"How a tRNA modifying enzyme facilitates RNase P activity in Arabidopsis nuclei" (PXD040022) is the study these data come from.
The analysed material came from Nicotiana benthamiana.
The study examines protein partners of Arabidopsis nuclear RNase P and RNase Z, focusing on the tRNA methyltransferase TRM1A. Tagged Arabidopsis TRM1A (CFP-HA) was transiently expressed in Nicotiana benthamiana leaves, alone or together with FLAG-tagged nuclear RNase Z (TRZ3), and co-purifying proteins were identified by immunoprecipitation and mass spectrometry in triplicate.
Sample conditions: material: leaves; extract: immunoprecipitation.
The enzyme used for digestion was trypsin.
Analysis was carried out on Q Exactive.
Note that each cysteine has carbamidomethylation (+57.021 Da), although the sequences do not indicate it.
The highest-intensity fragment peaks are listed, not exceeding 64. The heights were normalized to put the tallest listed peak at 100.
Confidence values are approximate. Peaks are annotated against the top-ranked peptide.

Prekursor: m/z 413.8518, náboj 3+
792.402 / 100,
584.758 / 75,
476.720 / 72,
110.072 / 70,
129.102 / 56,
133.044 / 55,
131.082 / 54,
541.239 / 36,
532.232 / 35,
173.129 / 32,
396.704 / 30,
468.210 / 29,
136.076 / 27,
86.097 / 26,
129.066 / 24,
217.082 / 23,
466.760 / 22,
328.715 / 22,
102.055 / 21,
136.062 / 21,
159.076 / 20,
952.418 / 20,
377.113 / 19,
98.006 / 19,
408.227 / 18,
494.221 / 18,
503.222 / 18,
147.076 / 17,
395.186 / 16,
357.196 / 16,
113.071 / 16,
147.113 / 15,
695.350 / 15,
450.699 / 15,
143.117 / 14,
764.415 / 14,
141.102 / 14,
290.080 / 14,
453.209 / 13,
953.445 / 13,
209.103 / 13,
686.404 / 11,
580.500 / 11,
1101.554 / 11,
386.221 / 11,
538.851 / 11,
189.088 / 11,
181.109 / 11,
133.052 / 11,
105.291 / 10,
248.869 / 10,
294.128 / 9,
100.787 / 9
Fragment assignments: 453.209 y3 | 695.350 y5 | 792.402 y6 | 396.704 y6^2+ | 476.720 y7^2+ | 541.239 y8^2+ | 584.758 y9^2+ | 159.076 b2 | 468.210 y7-NH3^2+ | 532.232 y8-H2O^2+ | 131.082 a2 | 189.088 int. SE-CO | 217.082 int. SE | 290.080 int. EC | 377.113 int. SEC | 102.055 imm. E | 133.044 imm. C(cam) | 136.076 imm. Y
Possible sequences:
- ASECPNKRDY - 99%
Modified residues: only the fixed ones; Elemental formula: C50H78N16O19S; Calculated monoisotopic mass: 1238.5350 Da; Matched intensity: 50%; Stretches of unproven order: N6-K7, R8-Y10